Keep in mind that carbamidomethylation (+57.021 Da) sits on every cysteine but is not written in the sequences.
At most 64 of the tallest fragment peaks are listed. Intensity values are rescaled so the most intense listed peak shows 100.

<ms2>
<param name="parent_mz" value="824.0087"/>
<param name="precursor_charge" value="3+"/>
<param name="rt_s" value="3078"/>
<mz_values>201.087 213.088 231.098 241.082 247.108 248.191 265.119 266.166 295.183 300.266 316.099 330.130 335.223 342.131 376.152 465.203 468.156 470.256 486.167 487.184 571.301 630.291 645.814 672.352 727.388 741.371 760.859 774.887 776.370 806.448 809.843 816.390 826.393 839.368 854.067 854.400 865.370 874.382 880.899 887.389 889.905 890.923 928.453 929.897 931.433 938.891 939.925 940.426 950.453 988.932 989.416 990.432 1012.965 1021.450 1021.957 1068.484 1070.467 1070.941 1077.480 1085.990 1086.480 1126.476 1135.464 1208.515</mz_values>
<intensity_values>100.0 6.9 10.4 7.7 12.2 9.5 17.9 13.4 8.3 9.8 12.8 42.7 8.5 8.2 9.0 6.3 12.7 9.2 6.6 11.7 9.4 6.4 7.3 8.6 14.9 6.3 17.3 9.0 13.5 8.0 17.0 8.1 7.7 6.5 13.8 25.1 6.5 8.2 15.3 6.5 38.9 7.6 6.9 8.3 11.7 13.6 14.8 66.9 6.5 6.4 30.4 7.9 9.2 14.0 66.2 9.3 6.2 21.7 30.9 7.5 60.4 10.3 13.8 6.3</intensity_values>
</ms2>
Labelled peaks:
- y2 +DK[Label:2H(4)], 266.166
- y4 +GF, 470.256
- y5 +T, 571.301
- y6 +T, 672.352
- y10^2+, 630.291
- y13^2+ +TEE, 809.843
- y14^2+ +E, 874.382
- y15^2+ +E, 938.891
- y16^2+ +T, 989.416
- y17^2+ +Y, 1070.941
- y18^2+ +E, 1135.464
- b2 +AE, 201.087
- b3 +E, 330.130
- y7-H3PO4, 741.371
- y11-H3PO4^2+, 645.814
- y13-H3PO4^2+, 760.859
- y14-H2O^2+, 865.370
- y15-H3PO4^2+, 889.905
- y15-H2O^2+, 929.897
- y16-H3PO4^2+, 940.426
- y17-H3PO4^2+, 1021.957
- y18-H3PO4^2+, 1086.480
- y18-H2O^2+, 1126.476
- int TE-H2O, 213.088
- int TE, 231.098
- int YT-H2O, 247.108
- int YT, 265.119
Top hit: AEEYTEETEER[Label:13C(6)]EES[Phospho]TTGFDK[Label:2H(4)]
Estimated confidence: 90%
Modified residues: a heavy SILAC label on R11, phosphorylation on S14 and a SILAC label on K20 | Theoretical neutral mass: 2468.9990 Da | Precursor mass error: +2.2 ppm | Cleavages seen: 11 of 19 | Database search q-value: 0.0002 | Order not fixed by the main ion series: A1-E2, T8-E10, R11-S14, G17-F18, D19-K20

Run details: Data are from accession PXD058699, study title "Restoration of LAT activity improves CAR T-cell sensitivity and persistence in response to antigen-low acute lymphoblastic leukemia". The sample under study is from Homo sapiens. Recorded for this sample: strain: Jurkat (CD22BBz CAR clone) co-incubated with NALM6; material: cells; time: 15 min co-incubation; extract: phosphopeptides (TiO2 and Fe-NTA enrichment); fraction: high pH fraction 5. Cleavage enzyme: trypsin. Instrument: Q Exactive HF-X; fragmentation: HCD.